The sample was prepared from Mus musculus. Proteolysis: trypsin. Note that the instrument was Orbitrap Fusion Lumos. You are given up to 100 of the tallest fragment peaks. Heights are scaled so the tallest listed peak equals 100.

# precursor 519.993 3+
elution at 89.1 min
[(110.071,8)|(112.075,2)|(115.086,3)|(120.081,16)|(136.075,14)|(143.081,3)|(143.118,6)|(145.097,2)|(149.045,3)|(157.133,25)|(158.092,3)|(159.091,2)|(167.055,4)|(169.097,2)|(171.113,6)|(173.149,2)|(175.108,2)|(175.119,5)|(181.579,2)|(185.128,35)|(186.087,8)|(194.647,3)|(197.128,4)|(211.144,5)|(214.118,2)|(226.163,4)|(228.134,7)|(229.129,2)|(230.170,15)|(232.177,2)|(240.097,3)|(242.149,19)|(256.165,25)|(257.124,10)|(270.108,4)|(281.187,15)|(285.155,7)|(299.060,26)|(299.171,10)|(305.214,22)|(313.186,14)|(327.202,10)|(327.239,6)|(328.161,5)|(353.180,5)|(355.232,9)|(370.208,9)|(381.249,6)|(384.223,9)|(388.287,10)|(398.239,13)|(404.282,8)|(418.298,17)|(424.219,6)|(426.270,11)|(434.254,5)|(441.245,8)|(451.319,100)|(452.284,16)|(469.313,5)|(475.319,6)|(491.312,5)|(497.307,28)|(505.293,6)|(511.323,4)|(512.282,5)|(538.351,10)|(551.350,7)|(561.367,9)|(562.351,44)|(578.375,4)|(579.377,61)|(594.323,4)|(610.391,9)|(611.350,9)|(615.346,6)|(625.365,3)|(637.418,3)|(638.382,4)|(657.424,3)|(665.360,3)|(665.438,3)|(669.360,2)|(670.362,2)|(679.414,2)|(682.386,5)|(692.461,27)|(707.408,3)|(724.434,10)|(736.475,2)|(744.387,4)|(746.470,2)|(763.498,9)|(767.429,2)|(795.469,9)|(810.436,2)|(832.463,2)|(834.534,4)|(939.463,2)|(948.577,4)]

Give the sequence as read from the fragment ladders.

The precursor appears at m/z 519.993 with charge 3+; its neutral mass is 1556.957 Da.

For the y series, read from the C-terminus and start from water plus a proton (19.018):
y1 451.319: +432.301 = K(+304.21)
y2 579.377: +128.058 = Q
y3 692.461: +113.084 = L/I
y4 763.498: +71.037 = A
y5 834.534: +71.036 = A
y6 948.577: +114.043 = N
From the final y ion to the whole peptide (MH+): 609.39 = a gap (residues unknown)

We read the b series from the N-terminus, starting from a proton (1.007):
b2 185.128: +184.121 = possibly A + L/I
b3 256.165: +71.037 = A
b4 355.232: +99.067 = V
b5 426.270: +71.038 = A
b6 497.307: +71.037 = A
b7 610.391: +113.084 = L/I
b8 724.434: +114.043 = N
b9 795.469: +71.035 = A

These steps get as far as <184.121>AVAALNAALQK(+304.21), leaving the gaps open. Each L may be isoleucine.

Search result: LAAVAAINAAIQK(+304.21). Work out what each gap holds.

The gap of 184.121 is LA, calculated 184.121.
Total: 1556.957 Da calculated, 1556.957 Da from the precursor.

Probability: 99%
Matched peaks:
mz,ion
115.086,internal AA-CO
143.081,internal AA
143.118,internal AV-CO
157.133,a2
158.092,internal NA-CO
171.113,internal AV
185.128,b2
186.087,internal NA
226.163,y1 2+
228.134,internal IN
242.149,internal IQ
256.165,b3
257.124,internal NAA
299.171,internal AIN
305.214,whole tag
313.186,internal AIQ
327.239,a4
355.232,b4
370.208,internal AAIN
384.223,internal AAIQ
426.270,b5
451.319,y1
469.313,a6
497.307,b6
561.367,y2-H2O
562.351,y2-NH3
579.377,y2
610.391,b7
692.461,y3
707.408,b8-NH3
724.434,b8
746.470,y4-NH3
763.498,y4
795.469,b9
834.534,y5
948.577,y6